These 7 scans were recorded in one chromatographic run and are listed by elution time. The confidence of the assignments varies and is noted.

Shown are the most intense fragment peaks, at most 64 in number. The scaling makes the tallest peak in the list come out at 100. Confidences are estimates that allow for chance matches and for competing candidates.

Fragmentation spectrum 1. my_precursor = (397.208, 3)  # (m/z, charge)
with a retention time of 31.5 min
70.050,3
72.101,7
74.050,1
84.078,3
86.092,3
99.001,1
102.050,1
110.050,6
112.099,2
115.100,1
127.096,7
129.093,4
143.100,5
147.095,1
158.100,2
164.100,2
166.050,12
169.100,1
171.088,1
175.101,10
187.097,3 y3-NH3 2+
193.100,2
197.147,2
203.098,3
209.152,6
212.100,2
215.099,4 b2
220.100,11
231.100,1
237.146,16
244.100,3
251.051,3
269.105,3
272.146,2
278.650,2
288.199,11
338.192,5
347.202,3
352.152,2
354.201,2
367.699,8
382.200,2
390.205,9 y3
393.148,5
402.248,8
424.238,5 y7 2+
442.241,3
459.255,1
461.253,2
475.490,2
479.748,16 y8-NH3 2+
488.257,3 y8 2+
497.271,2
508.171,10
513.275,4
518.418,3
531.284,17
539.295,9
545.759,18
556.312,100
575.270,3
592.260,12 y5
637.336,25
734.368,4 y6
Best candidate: VDQLK(me)SDQSR
Match confidence: 0.40

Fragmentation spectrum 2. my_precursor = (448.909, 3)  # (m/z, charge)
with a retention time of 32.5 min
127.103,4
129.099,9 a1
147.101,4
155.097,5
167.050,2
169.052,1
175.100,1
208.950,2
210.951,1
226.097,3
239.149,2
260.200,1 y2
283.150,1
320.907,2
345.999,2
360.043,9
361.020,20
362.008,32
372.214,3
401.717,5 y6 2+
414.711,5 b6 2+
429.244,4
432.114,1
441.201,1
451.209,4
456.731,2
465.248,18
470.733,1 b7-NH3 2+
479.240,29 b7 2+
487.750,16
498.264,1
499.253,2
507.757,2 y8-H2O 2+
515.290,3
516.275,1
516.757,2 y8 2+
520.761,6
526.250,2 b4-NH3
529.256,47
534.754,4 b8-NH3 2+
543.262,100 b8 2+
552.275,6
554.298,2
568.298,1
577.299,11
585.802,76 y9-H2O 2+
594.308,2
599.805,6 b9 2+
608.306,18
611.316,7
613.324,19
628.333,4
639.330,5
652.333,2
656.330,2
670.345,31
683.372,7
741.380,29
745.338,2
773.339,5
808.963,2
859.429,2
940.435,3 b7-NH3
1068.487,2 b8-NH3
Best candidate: (cam)-VRTEEREQIK
Match confidence: 0.15
Close rivals: VRTE(cam)EREQIK 0.15
These differ only in where the modification sits.

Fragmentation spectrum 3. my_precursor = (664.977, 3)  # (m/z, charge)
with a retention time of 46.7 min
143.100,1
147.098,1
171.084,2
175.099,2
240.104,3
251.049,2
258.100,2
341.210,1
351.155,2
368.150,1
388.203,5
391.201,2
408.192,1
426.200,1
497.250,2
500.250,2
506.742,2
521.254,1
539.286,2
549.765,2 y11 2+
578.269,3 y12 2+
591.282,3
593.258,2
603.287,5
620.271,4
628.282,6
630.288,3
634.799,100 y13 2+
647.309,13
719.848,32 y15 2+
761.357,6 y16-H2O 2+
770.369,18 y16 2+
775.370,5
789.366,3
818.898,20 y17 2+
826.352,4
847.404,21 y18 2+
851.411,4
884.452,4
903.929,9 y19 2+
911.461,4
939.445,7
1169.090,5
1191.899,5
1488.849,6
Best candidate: GEP(ox)GPTGLP(ox)GPP(ox)GERGGP(ox)GSR
Match confidence: 0.35

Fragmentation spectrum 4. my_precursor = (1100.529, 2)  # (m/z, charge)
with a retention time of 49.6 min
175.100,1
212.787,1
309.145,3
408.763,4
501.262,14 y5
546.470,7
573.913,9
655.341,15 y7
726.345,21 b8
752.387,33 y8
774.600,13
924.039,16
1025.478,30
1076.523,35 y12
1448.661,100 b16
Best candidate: GETGPAGRP(ox)GEVGPP(ox)GPPGPAGEK
Match confidence: 0.35

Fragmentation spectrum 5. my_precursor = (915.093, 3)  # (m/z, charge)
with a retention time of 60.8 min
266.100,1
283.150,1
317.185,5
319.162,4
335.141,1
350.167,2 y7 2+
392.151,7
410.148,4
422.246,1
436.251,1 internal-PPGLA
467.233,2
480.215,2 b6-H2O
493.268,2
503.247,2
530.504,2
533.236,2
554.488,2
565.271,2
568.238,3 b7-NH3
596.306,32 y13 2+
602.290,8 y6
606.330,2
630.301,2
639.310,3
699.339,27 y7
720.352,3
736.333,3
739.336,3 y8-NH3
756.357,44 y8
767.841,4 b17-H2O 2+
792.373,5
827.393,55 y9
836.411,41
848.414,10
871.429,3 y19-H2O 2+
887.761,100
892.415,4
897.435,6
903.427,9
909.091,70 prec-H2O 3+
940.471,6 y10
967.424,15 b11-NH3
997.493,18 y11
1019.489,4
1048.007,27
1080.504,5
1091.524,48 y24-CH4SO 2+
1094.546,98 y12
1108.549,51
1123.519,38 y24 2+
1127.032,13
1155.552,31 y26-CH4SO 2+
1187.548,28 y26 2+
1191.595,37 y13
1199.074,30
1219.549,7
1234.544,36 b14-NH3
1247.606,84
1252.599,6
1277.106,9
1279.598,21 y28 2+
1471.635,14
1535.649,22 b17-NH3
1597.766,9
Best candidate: QGPSGASGERGPP(ox)GPM(ox)GPPGLAGPPGESGR
Match confidence: 0.20
Close rivals: QGPSGASGERGPP(ox)GP(ox)MGPPGLAGPPGESGR 0.10; QGPSGASGERGP(ox)P(ox)GPMGPPGLAGPPGESGR 0.05
These differ only in where the modification sits.

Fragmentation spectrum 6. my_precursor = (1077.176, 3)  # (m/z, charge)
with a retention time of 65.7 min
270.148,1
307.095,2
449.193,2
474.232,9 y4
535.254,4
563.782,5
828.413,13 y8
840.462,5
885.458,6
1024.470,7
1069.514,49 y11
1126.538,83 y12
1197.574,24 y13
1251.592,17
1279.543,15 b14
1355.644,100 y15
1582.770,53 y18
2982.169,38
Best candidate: GPSGP(ox)P(ox)GPDGNKGEP(ox)GVVGAVGTAGPSGPSGLP(ox)GER
Match confidence: 0.10
Close rivals: GPSGPP(ox)GP(ox)DGNKGEP(ox)GVVGAVGTAGPSGPSGLP(ox)GER 0.10; GP(ox)SGPP(ox)GPDGNKGEP(ox)GVVGAVGTAGPSGPSGLP(ox)GER 0.10
These differ only in where the modification sits.

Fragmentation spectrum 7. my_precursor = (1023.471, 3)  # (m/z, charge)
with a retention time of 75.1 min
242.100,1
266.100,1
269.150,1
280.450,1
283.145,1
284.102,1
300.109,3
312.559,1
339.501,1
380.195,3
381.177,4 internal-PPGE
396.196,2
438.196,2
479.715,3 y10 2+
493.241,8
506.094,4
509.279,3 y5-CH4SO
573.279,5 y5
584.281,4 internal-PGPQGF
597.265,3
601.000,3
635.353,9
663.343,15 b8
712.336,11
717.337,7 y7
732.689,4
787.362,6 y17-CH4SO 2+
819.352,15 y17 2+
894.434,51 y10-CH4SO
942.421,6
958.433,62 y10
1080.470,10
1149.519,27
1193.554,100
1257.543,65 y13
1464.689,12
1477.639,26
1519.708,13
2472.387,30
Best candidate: GLP(ox)GPPGAPGPQGFQGPPGEP(ox)GEP(ox)GASGPM(ox)GPR
Match confidence: 0.15
Close rivals: GLPGPP(ox)GAPGPQGFQGPPGEP(ox)GEP(ox)GASGPM(ox)GPR 0.15
These differ only in where the modification sits.

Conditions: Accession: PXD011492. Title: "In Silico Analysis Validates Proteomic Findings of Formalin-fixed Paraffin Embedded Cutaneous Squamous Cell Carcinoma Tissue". Source organism: Homo sapiens. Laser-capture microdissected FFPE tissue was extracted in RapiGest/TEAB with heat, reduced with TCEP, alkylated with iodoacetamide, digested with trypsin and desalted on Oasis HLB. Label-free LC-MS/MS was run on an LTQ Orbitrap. Experimental condition: material: skin tissue, formalin-fixed paraffin-embedded, laser-capture microdissected; clinical group: cutaneous squamous cell carcinoma tumor. The protein sample was treated with trypsin for digestion. Measurements were performed with LTQ Orbitrap as the instrument.